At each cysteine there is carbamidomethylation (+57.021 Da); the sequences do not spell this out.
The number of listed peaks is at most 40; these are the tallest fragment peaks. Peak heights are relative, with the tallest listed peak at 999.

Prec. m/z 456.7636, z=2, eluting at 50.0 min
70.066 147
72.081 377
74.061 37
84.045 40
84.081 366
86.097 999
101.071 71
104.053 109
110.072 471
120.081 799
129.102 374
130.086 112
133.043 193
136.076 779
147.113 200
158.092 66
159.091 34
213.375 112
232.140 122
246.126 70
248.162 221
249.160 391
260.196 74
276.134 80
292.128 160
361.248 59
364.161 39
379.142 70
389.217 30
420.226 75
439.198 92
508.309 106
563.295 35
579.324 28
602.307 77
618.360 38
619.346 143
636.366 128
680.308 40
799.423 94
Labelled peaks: 147.113 -> y1 +K, 248.162 -> y2 +T, 361.248 -> y3 +I, 508.309 -> y4 +F, 636.366 -> y5 +Q, 799.423 -> y6 +Y, 129.102 -> y1-H2O, 130.086 -> y1-NH3, 618.360 -> y5-H2O, 619.346 -> y5-NH3, 249.160 -> a2, 276.134 -> internal-QF, 292.128 -> internal-YQ, 389.217 -> internal-QFI, 439.198 -> internal-YQF, 74.061 -> T immonium, 84.045 -> Q-NH3 immonium, 84.081 -> K-NH3 immonium, 86.097 -> L/I immonium, 101.071 -> Q immonium, 120.081 -> F immonium, 136.076 -> Y immonium
First choice: LYQFITK [0.99]
PTMs: none; Calculated monoisotopic mass: 911.5117 Da; Mass error: +1.1 ppm; Explained intensity: 71%; Bond coverage: 6 of 6; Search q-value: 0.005

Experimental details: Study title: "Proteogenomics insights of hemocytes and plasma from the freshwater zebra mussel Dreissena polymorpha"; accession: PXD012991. organism=Dreissena polymorpha. Protease: trypsin. Data acquired on Q Exactive.